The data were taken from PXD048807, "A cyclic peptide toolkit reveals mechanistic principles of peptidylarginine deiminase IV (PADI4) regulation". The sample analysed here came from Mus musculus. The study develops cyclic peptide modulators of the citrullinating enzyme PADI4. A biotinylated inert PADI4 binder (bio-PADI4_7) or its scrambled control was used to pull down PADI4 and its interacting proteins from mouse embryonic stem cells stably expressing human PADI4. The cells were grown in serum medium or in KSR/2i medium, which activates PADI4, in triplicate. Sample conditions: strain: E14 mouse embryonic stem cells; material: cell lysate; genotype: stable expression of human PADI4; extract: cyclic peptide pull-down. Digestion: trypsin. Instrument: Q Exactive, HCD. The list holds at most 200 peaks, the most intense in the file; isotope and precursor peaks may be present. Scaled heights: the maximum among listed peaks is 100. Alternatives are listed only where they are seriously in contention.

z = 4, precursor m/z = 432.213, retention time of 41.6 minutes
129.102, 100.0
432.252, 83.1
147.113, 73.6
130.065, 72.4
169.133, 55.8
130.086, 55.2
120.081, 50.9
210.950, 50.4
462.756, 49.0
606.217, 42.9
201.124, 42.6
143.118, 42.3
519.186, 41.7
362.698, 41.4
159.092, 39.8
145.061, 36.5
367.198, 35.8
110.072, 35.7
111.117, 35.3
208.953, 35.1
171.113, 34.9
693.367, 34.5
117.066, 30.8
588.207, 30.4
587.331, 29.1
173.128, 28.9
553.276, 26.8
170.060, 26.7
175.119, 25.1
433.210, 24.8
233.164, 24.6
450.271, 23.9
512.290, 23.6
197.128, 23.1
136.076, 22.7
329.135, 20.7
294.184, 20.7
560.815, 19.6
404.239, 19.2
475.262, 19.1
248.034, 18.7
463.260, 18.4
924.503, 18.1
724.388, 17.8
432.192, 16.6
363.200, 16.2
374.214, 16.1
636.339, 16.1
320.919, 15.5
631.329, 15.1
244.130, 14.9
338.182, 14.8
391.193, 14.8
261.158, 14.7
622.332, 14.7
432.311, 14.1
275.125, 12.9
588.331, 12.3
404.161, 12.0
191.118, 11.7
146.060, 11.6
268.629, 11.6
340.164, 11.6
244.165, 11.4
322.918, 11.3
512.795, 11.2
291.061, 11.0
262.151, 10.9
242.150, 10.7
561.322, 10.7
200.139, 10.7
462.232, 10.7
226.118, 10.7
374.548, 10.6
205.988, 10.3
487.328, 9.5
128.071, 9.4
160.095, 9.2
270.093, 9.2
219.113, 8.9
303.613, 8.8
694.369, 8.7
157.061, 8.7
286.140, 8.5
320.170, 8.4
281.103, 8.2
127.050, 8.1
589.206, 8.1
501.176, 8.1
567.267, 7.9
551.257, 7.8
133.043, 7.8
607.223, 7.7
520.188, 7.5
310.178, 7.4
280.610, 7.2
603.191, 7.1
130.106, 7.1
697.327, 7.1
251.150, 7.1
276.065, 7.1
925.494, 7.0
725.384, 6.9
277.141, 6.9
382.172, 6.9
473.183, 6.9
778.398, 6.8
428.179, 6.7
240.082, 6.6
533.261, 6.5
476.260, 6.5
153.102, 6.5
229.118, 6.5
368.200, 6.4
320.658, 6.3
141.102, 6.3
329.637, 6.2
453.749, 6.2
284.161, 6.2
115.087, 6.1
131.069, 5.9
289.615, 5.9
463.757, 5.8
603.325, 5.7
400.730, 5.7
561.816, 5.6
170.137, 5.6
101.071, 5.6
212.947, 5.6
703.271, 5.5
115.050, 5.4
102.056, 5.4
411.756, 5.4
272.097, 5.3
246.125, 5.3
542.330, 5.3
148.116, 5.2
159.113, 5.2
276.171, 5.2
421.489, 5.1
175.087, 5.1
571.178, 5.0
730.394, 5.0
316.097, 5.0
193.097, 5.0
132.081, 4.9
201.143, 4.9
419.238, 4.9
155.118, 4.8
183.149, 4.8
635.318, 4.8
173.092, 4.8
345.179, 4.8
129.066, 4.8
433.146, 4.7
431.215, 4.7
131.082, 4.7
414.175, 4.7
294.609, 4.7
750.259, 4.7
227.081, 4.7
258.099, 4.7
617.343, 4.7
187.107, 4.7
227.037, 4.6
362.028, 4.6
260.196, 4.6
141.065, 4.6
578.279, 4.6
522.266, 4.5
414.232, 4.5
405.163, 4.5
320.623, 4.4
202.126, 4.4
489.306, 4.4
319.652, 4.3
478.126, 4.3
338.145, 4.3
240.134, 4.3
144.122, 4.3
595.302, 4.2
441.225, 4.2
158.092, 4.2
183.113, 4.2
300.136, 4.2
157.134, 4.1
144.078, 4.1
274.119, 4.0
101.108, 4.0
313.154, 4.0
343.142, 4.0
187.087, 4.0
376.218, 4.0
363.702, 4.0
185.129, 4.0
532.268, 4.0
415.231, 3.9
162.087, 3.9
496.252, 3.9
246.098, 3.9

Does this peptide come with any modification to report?
Yes. Reportable: carbamidomethylation on C3.

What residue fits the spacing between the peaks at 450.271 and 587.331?
gap=137.060; residue=histidine (H); residue mass=137.059

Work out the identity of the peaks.
101.108 (a1) | 110.072 (Imm-H) | 120.081 (Imm-F) | 129.102 (y1-18) | 130.086 (y1-17) | 130.106 (y1-18 iso1) | 133.043 (Imm-C(cam)) | 147.113 (y1) | 148.116 (y1 iso1) | 197.128 (y3^2+) | 226.118 (b2-18) | 244.130 (b2) | 276.171 (y2-18) | 284.161 (internal SPV) | 294.184 (y2) | 294.609 (b5-18^2+) | 303.613 (b5^2+) | 320.170 (internal SLH-18) | 338.182 (internal SLH) | 362.698 (y6^2+) | 363.200 (y6^2+ iso1) | 363.702 (y6^2+ iso2) | 374.214 (y10^3+) | 374.548 (y10^3+ iso1) | 404.161 (b3) | 405.163 (b3 iso1) | 419.238 (y7^2+) | 431.215 (internal HHGV) | 441.225 (internal HGVF) | 450.271 (y4) | 453.749 (y8-18^2+) | 462.756 (y8^2+) | 463.260 (y8^2+ iso1) | 478.126 (internal DC(+57.02)DS) | 501.176 (b4-18) | 512.290 (y9^2+) | 512.795 (y9^2+ iso1) | 519.186 (b4) | 520.188 (b4 iso1) | 560.815 (y10^2+) | 561.322 (y10^2+ iso1) | 587.331 (y5) | 588.207 (b5-18) | 588.331 (y5 iso1) | 589.206 (b5-18 iso1) | 606.217 (b5) | 607.223 (b5 iso1) | 703.271 (b6) | 724.388 (y6) | 924.503 (y8)

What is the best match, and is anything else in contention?
KDC(+57.02)DSPVSLHHGVFK (confidence 99%)

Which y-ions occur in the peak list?
y1, y2, y3, y4, y5, y6, y7, y8, y9 and y10.